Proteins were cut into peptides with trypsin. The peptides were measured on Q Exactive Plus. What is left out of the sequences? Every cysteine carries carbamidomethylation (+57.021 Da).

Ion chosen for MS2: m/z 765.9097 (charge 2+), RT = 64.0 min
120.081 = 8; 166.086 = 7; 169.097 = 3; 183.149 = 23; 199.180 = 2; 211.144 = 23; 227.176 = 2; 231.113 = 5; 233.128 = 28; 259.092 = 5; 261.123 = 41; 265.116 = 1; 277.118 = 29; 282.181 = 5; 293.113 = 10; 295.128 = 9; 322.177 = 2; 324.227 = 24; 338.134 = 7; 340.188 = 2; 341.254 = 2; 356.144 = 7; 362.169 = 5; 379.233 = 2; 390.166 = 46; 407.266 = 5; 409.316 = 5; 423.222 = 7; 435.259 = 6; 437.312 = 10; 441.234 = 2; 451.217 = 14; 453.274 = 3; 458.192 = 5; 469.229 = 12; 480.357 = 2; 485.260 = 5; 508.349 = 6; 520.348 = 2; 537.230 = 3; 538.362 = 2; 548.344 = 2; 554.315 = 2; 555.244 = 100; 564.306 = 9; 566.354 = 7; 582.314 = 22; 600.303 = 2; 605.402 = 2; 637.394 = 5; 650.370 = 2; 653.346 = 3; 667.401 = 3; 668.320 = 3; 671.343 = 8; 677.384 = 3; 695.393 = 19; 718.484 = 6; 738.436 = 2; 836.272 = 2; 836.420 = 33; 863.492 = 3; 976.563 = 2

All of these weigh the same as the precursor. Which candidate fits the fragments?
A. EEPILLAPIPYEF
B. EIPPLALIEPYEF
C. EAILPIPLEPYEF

The answer is EEPILLAPIPYEF, option A. b and y ions matched: 13 for A, 6 for B and 6 for C.

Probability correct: 0.99
Fragment assignments: {"imm. F": 120.081, "y1": 166.086, "AP internal": 169.097, "PI-CO internal": 183.149, "IL-CO internal": 199.180, "PI internal": 211.144, "IL internal": 227.176, "PY-CO internal": 233.128, "b2": 259.092, "PY internal": 261.123, "YE-CO internal": 265.116, "y2-H2O": 277.118, "LAP internal": 282.181, "YE internal": 293.113, "y2": 295.128, "EPI-H2O internal": 322.177, "PIL internal": 324.227, "b3-H2O": 338.134, "EPI internal": 340.188, "b3": 356.144, "APIP internal": 379.233, "PYE internal": 390.166, "PILL internal": 437.312, "a4": 441.234, "b4-H2O": 451.217, "y3": 458.192, "b4": 469.229, "PILLA internal": 508.349, "y4-H2O": 537.230, "a5": 554.315, "y4": 555.244, "b5-H2O": 564.306, "b5": 582.314, "PIPYE internal": 600.303, "PILLAP internal": 605.402, "a6": 667.401, "y5": 668.320, "b6-H2O": 677.384, "b6": 695.393, "y7": 836.420, "b8": 863.492, "b9": 976.563}